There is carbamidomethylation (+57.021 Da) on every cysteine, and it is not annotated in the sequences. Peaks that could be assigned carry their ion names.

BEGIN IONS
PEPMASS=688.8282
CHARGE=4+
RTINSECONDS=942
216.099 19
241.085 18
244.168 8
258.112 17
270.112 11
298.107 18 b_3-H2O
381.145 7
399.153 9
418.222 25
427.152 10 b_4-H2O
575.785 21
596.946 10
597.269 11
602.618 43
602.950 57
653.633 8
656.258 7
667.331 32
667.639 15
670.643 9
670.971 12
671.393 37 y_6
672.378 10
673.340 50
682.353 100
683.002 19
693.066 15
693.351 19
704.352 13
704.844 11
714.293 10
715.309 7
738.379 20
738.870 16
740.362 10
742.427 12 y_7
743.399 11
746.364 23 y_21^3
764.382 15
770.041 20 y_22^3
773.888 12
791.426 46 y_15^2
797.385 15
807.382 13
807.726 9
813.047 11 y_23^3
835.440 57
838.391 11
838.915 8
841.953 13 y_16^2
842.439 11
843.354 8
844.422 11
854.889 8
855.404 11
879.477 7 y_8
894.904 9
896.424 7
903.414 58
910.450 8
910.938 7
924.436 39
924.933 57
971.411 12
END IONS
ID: EGEEACGEAHTPPAVHSNHAPVTQAR - 0.90
PTMs: only the fixed ones
Elemental formula: C113H174N38O41S
Theoretical neutral mass: 2751.2419 Da
Mass error: +15.2 ppm
Backbone bonds with an ion: 8 of 25
Protein match: Vasorin (VASN, Q6EMK4)
Protein positions: 545-570
Protein's organism: Homo sapiens
Neutral mass: 2751.284 Da
Cleavage: one end was not made by the enzyme
Order not shown by the fragments: E1-E3, C6-H10, P12-N18, P21-R26

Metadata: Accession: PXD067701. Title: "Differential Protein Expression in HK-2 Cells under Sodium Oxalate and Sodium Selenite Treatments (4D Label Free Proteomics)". The material is from Homo sapiens. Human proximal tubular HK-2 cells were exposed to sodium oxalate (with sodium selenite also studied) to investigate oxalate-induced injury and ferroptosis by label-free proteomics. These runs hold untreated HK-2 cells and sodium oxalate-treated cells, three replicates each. Proteins were cut into peptides with trypsin. The mass spectrometer used was Q Exactive, with HCD as the fragmentation method.